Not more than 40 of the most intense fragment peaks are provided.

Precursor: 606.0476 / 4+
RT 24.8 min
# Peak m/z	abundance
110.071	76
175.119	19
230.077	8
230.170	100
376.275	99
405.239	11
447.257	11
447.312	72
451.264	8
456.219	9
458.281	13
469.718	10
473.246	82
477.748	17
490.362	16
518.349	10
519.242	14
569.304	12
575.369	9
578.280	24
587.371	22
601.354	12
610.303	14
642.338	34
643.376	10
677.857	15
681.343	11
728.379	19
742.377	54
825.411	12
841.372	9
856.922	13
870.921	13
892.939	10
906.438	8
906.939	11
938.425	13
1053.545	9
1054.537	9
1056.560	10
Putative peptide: NK(+229.16)EWRPQDAEPC(+57.02)AHPNSR
Assignment confidence: firm, 99%
PTMs: a TMT 6/10/11-plex tag on K2 and carbamidomethylation on C12
Theoretical neutral mass: 2420.1607 Da
Precursor error: +0.3 ppm
Matched intensity: 53%
Cleavages seen: 9 of 17
From protein: Phosphoenolpyruvate carboxykinase, cytosolic [GTP] (Pck1, Q9Z2V4)
Location: 388-405
Organism: Mus musculus
Observed mass: 2420.161 Da
Order not shown by the fragments: N1-E3, W4-D8, P15-S17
Identified fragments:
110.071  imm(H)
175.119  y1
230.170  cleaved tag
456.219  y4-NH3
469.718  y8(2+)
473.246  y4
601.354  b3
610.303  y5
642.338  b8(2+)
677.857  b9(2+)
681.343  y6
742.377  b10(2+)
841.372  y7
870.921  b12(2+)
906.438  b13(2+)
906.939  b13(2+) isotope
938.425  y8

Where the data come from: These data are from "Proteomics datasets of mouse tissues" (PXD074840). The sample is from Mus musculus. Experimental condition: strain: C57BL/6N; sex: male and female mixed in TMT set. Proteolytic enzyme: trypsin. Spectra were acquired by HCD fragmentation; the instrument was Orbitrap Exploris 240.